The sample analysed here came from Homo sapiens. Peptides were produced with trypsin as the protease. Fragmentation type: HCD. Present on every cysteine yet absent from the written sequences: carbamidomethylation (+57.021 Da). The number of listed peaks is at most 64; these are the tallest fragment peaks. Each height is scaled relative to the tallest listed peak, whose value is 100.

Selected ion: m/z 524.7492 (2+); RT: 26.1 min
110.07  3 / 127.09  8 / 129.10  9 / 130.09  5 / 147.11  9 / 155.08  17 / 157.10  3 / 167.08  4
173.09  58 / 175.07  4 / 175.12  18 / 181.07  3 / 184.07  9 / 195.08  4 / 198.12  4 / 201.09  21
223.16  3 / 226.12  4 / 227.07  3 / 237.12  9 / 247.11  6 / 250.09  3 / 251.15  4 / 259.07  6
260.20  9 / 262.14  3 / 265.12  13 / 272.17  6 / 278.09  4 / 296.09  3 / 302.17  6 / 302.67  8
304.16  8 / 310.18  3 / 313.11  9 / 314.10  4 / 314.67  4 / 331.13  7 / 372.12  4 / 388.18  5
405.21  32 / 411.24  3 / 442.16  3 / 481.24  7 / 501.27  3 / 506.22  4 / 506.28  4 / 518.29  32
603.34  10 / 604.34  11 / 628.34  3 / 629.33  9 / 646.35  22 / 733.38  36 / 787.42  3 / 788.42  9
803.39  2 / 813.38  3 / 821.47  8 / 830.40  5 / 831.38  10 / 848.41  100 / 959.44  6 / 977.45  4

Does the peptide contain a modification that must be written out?
Yes, specifically deamidation on N3.

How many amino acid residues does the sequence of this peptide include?
Its length is 9 residues.

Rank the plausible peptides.
AEN(+0.98)SQLTER [0.99]

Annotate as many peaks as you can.
ion	m/z
y1	175.12
y2	304.16
y3	405.21
y4	518.29
y5	646.35
y6	733.38
y7	848.41
y8	977.45
b2	201.09
y3-NH3	388.18
y4-NH3	501.27
y5-H2O	628.34
y5-NH3	629.33
y5-H2O²⁺	314.67
y7-H2O	830.40
y7-NH3	831.38
y8-H2O	959.44
a2	173.09
int(N(+0.98)SQ-H2O)	313.11
int(N(+0.98)SQ)	331.13

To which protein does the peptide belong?
Ribosome-binding protein 1 (RRBP1, Q9P2E9), residues 948 to 956.

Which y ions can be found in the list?
y1, y2, y3, y4, y5, y6, y7 and y8.

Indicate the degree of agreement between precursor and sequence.
Against the calculated m/z of 524.7489, the error is +0.6 ppm.